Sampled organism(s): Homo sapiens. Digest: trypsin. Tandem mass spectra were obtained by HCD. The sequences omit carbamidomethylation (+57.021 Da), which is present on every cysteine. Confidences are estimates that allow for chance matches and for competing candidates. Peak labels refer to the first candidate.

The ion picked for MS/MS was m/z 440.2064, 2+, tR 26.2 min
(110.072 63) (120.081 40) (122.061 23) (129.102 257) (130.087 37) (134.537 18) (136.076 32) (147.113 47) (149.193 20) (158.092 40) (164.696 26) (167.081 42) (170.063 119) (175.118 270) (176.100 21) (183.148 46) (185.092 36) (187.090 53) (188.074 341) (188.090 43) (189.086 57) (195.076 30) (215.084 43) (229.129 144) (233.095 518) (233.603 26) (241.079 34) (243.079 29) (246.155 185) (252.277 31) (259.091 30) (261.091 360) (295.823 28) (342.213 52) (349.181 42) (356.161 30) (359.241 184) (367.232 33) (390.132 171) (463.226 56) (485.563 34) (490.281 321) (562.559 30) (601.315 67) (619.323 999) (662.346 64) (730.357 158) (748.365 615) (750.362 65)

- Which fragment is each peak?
  y1 +R 175.118
y2 +A 246.155
y3 +I 359.241
y4 +M 490.281
y5 +E 619.323
y6 +Q[+0.9840] 748.365
b2 +MQ[+0.9840] 261.091
b3 +E 390.132
y1-NH3 158.092
y2-NH3 229.129
y3-NH3 342.213
y5-H2O 601.315
y6-H2O 730.357
b2-H2O 243.079
a2 233.095
internal Q[+0.9840]E 259.091

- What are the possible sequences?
  MQ[+0.9840]EMIAR
Estimated confidence: very high

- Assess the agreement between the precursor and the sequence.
  Calculated m/z 440.2068 implies an error of -0.9 ppm.

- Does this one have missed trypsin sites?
  Missed cleavages: none.

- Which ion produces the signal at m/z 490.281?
  Peak m/z 490.281 -> y4: the last 4 residues (MIAR), charge 1+.

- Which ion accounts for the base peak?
  mz=619.323; ion=y5; description=the last 5 residues (EMIAR), charge 1+